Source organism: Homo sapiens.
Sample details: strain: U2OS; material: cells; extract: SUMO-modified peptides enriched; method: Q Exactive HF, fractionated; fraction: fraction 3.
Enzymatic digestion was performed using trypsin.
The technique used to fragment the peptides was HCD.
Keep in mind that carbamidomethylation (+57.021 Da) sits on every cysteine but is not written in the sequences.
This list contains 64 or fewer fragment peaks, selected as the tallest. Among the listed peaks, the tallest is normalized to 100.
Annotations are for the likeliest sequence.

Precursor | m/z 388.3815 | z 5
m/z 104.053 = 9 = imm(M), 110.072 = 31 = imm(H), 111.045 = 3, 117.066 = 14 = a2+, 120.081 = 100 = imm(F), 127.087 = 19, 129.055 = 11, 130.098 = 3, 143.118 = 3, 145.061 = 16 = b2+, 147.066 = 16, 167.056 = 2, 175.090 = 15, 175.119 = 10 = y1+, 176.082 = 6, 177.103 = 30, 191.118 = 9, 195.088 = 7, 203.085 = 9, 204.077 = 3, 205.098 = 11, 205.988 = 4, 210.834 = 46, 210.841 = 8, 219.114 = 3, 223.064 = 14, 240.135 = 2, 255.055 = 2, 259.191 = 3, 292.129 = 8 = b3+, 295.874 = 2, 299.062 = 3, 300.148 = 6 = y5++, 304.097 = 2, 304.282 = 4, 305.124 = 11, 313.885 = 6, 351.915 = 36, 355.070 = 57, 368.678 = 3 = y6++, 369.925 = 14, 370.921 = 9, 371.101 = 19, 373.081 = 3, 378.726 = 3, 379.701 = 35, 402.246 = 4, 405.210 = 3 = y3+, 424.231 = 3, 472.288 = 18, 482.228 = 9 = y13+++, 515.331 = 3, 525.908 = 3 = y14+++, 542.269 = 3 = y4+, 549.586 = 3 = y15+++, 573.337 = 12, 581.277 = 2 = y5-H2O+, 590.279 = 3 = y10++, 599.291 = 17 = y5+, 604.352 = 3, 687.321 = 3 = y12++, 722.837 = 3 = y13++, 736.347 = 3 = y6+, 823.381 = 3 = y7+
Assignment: SGFAMAGHENLSHGHTER - confident
Modified residues: none; Precursor error: +5.8 ppm; Matched intensity: 35%; Protein match: Transcription factor HIVEP2 (HIVEP2, P31629); Location: 740-757; Stretches of unproven order: S1-G2, G7-H8, E9-L11, T16-E17